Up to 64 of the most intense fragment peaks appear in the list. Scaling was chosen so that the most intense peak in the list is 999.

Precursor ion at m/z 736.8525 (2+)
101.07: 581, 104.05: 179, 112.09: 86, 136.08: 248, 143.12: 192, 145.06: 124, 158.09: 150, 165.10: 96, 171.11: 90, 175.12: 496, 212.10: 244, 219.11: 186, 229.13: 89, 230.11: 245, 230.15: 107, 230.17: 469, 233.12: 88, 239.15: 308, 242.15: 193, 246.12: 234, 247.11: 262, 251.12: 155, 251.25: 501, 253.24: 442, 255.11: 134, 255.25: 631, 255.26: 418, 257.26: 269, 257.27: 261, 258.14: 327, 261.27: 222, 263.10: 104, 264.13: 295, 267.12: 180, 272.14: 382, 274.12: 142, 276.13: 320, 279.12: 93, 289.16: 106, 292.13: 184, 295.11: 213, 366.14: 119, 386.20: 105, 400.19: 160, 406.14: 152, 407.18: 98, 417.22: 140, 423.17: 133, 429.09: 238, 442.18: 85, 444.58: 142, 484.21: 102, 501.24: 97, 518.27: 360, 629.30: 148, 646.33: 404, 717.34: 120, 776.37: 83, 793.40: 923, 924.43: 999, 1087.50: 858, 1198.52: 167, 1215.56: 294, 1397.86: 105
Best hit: SGIQYMFQTQNR
Reliability: very strong, 99%
Also possible: none close
PTMs: none
Monoisotopic mass: 1471.6878 Da
Precursor mass error: +1.8 ppm
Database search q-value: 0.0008
Precursor neutral mass: 1471.690 Da
Ions assigned: y1 175.12 | y2 289.16 | y3 417.22 | y4 518.27 | y5 646.33 | y6 793.40 | y7 924.43 | y8 1087.50 | y9 1215.56 | b2 145.06 | b3 258.14 | b4 386.20 | y1-NH3 158.09 | y2-NH3 272.14 | y3-NH3 400.19 | y4-NH3 501.24 | y5-NH3 629.30 | y6-NH3 776.37 | y9-NH3 1198.52 | a3 230.15 | int. GI-CO 143.12 | int. GI 171.11 | int. QT-H2O 212.10 | int. QT 230.11 | int. IQ 242.15 | int. MF-CO 251.12 | int. QY-CO 264.13 | int. YM-CO 267.12 | int. FQ 276.13 | int. MF 279.12 | int. QY 292.13 | int. YM 295.11 | int. MFQ 407.18 | int. QYM 423.17 | int. YMF 442.18 | imm Q 101.07 | imm M 104.05 | imm R-NH3 112.09 | imm Y 136.08

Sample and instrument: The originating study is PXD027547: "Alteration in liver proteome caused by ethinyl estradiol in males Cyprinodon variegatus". This sample is of Cyprinodon variegatus origin. Proteins were subjected to digestion with trypsin. Analysis was carried out on LTQ Orbitrap Elite.